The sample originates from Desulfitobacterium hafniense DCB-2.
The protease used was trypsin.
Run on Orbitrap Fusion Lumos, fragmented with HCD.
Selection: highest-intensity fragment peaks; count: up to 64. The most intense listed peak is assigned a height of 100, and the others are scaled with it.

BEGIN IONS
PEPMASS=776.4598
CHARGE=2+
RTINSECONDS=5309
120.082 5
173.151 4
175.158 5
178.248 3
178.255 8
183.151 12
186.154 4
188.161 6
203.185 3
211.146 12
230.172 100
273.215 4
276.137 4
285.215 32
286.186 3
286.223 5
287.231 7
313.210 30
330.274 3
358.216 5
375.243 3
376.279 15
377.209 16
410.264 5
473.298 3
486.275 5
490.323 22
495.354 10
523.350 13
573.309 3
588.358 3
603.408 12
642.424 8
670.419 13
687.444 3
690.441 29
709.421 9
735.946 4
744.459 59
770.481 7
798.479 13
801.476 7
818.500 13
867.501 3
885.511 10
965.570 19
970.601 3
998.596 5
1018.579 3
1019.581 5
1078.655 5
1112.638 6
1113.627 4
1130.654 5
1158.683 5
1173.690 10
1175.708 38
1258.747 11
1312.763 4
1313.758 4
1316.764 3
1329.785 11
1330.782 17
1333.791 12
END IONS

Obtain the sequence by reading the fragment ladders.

Converting the precursor at m/z 776.4598 (2+) to neutral mass gives 1550.905 Da.

y-ion ladder, read starting at the C-terminus, from H2O plus a proton (19.018):
y1 376.279: +357.261 = K(+229.16)
y2 490.323: +114.044 = N
y3 603.408: +113.085 = L/I
y4 690.441: +87.033 = S
y5 818.500: +128.059 = Q
y6 965.570: +147.070 = F
y7 1078.655: +113.085 = L/I
y8 1175.708: +97.053 = P
How far from the last y ion to MH+? 376.20 = M(+15.99) with the terminal +229.16

Matched to [TMT6plex]-M[Oxidation]PLFQSLNK[TMT6plex], 1550.890 Da calc. Caveat: nothing in these steps tells L from I.

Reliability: 0.99
Annotation:
120.082,immonium F
230.172,tag ion
358.216,int. PLF
376.279,y1
377.209,b1
410.264,b2-CH4SO
473.298,y2-NH3
486.275,int. PLFQ
490.323,y2
523.350,b3-CH4SO
573.309,int. PLFQS
588.358,y8²⁺
603.408,y3
670.419,b4-CH4SO
690.441,y4
744.459,precursor-CH4SO²⁺
798.479,b5-CH4SO
801.476,y5-NH3
818.500,y5
885.511,b6-CH4SO
965.570,y6
998.596,b7-CH4SO
1078.655,y7
1112.638,b8-CH4SO
1158.683,y8-NH3
1175.708,y8